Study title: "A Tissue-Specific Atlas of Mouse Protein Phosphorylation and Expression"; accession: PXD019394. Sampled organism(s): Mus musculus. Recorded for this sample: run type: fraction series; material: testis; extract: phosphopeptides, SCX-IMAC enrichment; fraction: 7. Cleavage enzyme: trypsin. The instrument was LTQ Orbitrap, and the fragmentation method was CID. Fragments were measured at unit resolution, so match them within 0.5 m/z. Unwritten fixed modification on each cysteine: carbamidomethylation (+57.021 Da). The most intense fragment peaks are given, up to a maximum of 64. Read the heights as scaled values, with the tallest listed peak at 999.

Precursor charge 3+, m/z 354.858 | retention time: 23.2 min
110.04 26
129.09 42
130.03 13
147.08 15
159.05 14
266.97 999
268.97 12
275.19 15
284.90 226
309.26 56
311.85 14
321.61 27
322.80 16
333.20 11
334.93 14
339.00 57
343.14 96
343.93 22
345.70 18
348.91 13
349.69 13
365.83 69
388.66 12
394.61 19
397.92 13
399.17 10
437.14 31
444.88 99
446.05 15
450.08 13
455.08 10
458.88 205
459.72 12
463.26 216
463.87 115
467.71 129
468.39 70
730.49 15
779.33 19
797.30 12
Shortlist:
#1 HHRGEIWK: high
Mods: none
Molecular formula: C48H71N17O11
Theoretical neutral mass: 1061.5519 Da
Intensity explained: 19%
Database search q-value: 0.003
Species: Mus musculus
Precursor neutral mass: 1061.552 Da
Fragment assignments:
mz,ion
463.26,y7^2
365.83,b6^2
458.88,b7^2
129.09,y1-H2O